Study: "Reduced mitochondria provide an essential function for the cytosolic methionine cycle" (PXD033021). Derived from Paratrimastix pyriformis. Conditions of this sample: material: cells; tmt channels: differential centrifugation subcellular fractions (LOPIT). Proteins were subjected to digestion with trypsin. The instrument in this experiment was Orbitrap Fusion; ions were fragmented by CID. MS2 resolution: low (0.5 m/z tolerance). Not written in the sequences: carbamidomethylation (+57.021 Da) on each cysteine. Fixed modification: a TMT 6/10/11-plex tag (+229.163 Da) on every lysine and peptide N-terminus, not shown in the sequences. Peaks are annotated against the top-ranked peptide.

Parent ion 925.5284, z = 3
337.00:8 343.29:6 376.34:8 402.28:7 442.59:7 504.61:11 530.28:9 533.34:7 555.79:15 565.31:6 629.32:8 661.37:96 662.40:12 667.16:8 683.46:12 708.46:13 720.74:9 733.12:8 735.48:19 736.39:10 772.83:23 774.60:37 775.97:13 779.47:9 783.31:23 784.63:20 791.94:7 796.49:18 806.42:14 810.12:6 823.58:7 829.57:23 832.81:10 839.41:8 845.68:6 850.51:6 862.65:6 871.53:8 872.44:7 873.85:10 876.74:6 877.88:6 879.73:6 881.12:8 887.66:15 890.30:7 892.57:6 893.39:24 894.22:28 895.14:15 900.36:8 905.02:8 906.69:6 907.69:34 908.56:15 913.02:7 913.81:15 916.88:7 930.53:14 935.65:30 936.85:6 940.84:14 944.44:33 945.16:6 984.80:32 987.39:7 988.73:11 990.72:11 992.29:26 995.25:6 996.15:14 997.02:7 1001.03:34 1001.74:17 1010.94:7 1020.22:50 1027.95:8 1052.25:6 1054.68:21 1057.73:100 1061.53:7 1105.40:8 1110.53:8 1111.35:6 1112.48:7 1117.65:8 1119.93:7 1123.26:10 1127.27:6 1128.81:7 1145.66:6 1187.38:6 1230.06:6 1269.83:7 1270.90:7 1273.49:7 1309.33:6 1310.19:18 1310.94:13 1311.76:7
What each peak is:
376.34: y1 +K
661.37: y4 +PMG
774.60: y5 +I
887.66: y6 +I
988.73: y7 +T
1117.65: y8 +E
1123.26: y15^2+
530.28: b3 +SNV
629.32: b4 +V
930.53: b6 +WD
708.46: b8^2+ +KQ
772.83: b9^2+ +E
829.57: b10^2+ +I
894.22: b11^2+ +E
944.44: b12^2+ +T
1001.03: b13^2+ +I
1057.73: b14^2+ +I
1269.83: b7-H2O
935.65: b12-H2O^2+
992.29: b13-H2O^2+
662.40: y4 isotope
Best hit: SNVVWDKQEIETIIPMGK (very high, 99%)
Mods: only the fixed ones
Chemical formula: C117[13C]12H211N26[15N]3O35S
Theoretical neutral mass: 2773.5657 Da
Protein match: ornithine decarboxylase (PAPYR_3716, A0ABQ8UPN6)
Protein positions: 304-321
Species: Paratrimastix pyriformis
Neutral mass: 2773.563 Da
Order taken from the database: S1-V3, W5-D6, K7-Q8, P15-G17